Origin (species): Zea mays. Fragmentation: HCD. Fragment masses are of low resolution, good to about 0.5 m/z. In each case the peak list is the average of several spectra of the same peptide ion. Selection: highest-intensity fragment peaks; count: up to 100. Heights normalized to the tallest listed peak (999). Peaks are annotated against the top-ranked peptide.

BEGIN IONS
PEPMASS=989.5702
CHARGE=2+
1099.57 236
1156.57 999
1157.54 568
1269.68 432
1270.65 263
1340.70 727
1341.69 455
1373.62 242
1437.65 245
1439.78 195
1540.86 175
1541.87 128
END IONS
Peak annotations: y(11) (1099.57) | y(12) (1156.57) | y(13) (1269.68) | y(14) (1340.70) | y(15) (1439.78) | y(16) (1540.86) | y(12) isotope (1157.54) | y(13) isotope (1270.65) | y(14) isotope (1341.69) | y(16) isotope (1541.87)
Putative peptide: GIPVATVAIGIAEN[Deamidated]AGLLAAR - high, 90%
Modified residues: deamidation on N14; Monoisotopic mass: 1977.1259 Da; Order not fixed by the main ion series: G1-A5, I11-R21